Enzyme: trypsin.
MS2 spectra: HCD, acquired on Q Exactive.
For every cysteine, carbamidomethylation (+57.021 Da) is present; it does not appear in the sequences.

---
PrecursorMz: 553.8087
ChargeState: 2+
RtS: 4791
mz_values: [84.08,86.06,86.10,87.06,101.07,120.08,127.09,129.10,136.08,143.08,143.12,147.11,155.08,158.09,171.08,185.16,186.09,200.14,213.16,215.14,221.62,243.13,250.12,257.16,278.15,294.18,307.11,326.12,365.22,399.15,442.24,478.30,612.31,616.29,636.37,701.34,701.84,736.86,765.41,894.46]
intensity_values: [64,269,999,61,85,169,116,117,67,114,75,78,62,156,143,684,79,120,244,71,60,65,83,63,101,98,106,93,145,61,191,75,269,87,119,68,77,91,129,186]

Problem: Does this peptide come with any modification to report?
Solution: No.

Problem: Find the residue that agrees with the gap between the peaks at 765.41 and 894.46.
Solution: The interval measures 129.05 and matches glutamate (E), residue mass 129.04.

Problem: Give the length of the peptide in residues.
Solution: Number of residues: 10.

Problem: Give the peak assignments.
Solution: 147.11 y1 +K | 294.18 y2 +F | 365.22 y3 +A | 478.30 y4 +I | 636.37 y6 +GT | 765.41 y7 +E | 894.46 y8 +E | 213.16 b2 +VL | 129.10 y1-H2O | 185.16 a2 | 215.14 internal-TI | 243.13 internal-LE | 84.08 imm. K-NH3 | 86.10 imm. L/I | 120.08 imm. F

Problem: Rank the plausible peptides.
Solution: VLEEGTIAFK
Reliability: very high
Other possibilities: none

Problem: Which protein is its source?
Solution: Platelet glycoprotein 4 (CD36, P16671), residues 43 to 52.

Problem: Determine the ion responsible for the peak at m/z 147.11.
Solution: It is y1 at m/z 147.11: the last residue (K), charge 1+.

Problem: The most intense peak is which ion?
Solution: Peak m/z 86.10 -> imm. L/I: the immonium ion of leucine or isoleucine.